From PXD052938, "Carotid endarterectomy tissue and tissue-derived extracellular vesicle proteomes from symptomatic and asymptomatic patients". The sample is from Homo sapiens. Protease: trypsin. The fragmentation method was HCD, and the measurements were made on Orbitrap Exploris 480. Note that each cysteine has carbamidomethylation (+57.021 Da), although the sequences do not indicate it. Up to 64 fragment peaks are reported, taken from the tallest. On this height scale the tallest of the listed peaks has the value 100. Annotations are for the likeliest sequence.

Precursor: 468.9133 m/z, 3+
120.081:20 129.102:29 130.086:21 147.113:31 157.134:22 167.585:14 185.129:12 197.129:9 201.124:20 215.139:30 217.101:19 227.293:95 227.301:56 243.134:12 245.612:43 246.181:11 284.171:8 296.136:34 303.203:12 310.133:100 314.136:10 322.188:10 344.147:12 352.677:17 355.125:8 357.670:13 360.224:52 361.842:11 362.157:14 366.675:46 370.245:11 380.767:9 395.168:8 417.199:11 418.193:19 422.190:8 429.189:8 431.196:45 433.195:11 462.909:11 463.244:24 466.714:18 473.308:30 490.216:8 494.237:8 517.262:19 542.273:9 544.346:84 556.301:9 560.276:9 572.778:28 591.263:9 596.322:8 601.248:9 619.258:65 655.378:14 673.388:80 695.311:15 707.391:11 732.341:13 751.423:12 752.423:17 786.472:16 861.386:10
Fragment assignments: 129.102 y1-H2O | 130.086 y1-NH3 | 147.113 y1 | 157.134 internal AL-CO | 185.129 internal AL | 215.139 internal EL-CO | 217.101 b4²⁺ | 243.134 internal EL | 245.612 b5²⁺ | 246.181 y2 | 296.136 internal SHA | 303.203 y3 | 310.133 b6²⁺ | 344.147 b3-H2O | 357.670 b7-H2O²⁺ | 360.224 y4 | 362.157 b3 | 366.675 b7²⁺ | 395.168 internal HAGE | 422.190 b8-H2O²⁺ | 431.196 b8²⁺ | 433.195 b4 | 462.909 p-H2O³⁺ | 466.714 b9²⁺ | 473.308 y5 | 490.216 b5 | 544.346 y6 | 591.263 a6 | 601.248 b6-H2O | 619.258 b6 | 655.378 y7-H2O | 673.388 y7 | 732.341 b7 | 786.472 y8 | 861.386 b8
Possible identities:
1. HSHAGELEALGGVK [0.99]
PTMs: none
Cleavages seen: 11 of 13
Protein match: Band 3 anion transport protein (SLC4A1, P02730)
Location: 161-174
Organism: Homo sapiens
Measured neutral mass: 1403.718 Da
Residues whose order the peaks leave open: H1-H3